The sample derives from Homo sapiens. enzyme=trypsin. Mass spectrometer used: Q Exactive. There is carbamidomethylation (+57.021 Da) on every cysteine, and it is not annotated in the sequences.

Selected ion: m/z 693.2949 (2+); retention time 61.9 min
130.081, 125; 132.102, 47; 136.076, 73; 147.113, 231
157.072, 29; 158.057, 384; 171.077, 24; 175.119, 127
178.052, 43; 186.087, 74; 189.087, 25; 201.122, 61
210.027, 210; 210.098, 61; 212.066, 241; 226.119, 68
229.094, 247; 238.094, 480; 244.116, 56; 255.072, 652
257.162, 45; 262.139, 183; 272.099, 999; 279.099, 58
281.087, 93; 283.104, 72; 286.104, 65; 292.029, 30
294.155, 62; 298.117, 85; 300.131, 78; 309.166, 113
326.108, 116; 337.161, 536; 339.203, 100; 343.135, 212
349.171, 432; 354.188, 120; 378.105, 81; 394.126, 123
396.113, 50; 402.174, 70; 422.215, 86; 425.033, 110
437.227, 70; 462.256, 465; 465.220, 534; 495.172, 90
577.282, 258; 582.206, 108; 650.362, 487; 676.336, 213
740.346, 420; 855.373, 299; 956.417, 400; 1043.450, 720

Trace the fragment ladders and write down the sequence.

The precursor m/z of 693.2949 at charge 2+ translates to a neutral mass of 1384.575 Da.

y series, C-terminal end first, starting from the mass of water plus a proton (19.018):
y1 147.113: +128.095 = K
y2 262.139: +115.026 = D
y3 349.171: +87.032 = S
y4 462.256: +113.085 = L/I
y5 577.282: +115.026 = D
y6 740.346: +163.064 = Y
y7 855.373: +115.027 = D
y8 956.417: +101.044 = T
y9 1043.450: +87.033 = S
From: last y ion; to: whole peptide (MH+); difference: 342.13 = an open gap

b series, read from the N-terminus, starting from a proton (1.007):
b1 158.057: +157.050 = N with the terminal +43.01
b2 272.099: +114.042 = N
b3 343.135: +71.036 = A

The peptide (carb)-NNASTDYDLSDK is the match, with a theoretical mass of 1384.574 Da. Note that the steps do not separate L from I.

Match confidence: 0.85
Interpreted peaks: 136.076 -> Y immonium, 147.113 -> y1, 158.057 -> b1, 171.077 -> internal ST-H2O, 186.087 -> internal NA, 189.087 -> internal ST, 201.122 -> internal LS, 255.072 -> b2-NH3, 262.139 -> y2, 272.099 -> b2, 279.099 -> internal DY, 326.108 -> b3-NH3, 343.135 -> b3, 349.171 -> y3, 394.126 -> internal DYD, 462.256 -> y4, 495.172 -> internal TDYD, 577.282 -> y5, 740.346 -> y6, 855.373 -> y7, 956.417 -> y8, 1043.450 -> y9